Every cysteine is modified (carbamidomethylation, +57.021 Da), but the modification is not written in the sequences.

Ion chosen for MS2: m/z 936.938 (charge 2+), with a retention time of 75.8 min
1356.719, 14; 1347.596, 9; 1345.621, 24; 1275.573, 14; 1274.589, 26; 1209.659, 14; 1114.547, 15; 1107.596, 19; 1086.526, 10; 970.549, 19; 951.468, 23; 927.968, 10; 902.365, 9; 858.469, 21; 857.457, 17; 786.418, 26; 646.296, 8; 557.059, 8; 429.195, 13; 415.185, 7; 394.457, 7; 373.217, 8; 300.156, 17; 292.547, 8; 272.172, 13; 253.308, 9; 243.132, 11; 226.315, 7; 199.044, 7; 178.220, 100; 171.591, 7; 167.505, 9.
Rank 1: ADIEVACYGYEGIDAVK (confidence 0.90)
Modified residues: only the fixed ones; Monoisotopic mass: 1871.8611 Da; Explained intensity: 25%; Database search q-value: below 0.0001; Taxon: Homo sapiens
Ion assignments: b3 at 300.156, int EGID at 415.185, b4 at 429.195, y9 at 951.468, y10 at 1114.547, y11 at 1274.589, y12 at 1345.621

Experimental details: Origin (species): Homo sapiens. Digestion: trypsin. Instrument: Orbitrap Fusion Lumos (fragmentation by HCD).